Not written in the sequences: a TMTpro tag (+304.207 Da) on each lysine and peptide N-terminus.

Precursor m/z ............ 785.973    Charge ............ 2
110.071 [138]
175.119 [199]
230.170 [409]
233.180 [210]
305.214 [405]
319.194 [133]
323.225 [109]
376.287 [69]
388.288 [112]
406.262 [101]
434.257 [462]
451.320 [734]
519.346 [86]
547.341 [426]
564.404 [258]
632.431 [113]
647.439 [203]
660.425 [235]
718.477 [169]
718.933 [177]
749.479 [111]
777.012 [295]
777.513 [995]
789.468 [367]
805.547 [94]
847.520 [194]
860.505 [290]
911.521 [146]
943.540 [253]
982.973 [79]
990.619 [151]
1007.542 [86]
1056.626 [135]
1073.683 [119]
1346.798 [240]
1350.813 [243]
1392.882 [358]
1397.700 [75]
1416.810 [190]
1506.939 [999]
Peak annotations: 451.320 (y1), 564.404 (y2), 911.521 (y5), 434.257 (b1), 547.341 (b2), 660.425 (b3), 789.468 (b4), 860.505 (b5), 1007.542 (b6), 647.439 (y3-CH4SO), 718.477 (y4-CH4SO), 847.520 (y5-CH4SO), 1073.683 (y7-CH4SO), 943.540 (b6-CH4SO), 1056.626 (b7-CH4SO), 406.262 (a1), 519.346 (a2), 632.431 (a3), 305.214 (intact tag)
Potential peptides:
- ELIEAM(+15.99)LK, probability 99%
Elemental formula: C58[13C]14H125N11[15N]4O20S
Calculated mass: 1569.9297 Da
Intensity explained: 47%
Cleavages seen: 7 of 7
Protein's organism: Mus musculus
Order not shown by the fragments: none

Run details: This one is from Mus musculus. Sample details: strain: C57BL/6J; genotype: wild type; mixed in run: ages 6, 15, 24 and 30 months. The digesting enzyme was trypsin. Acquired on Orbitrap Fusion Lumos.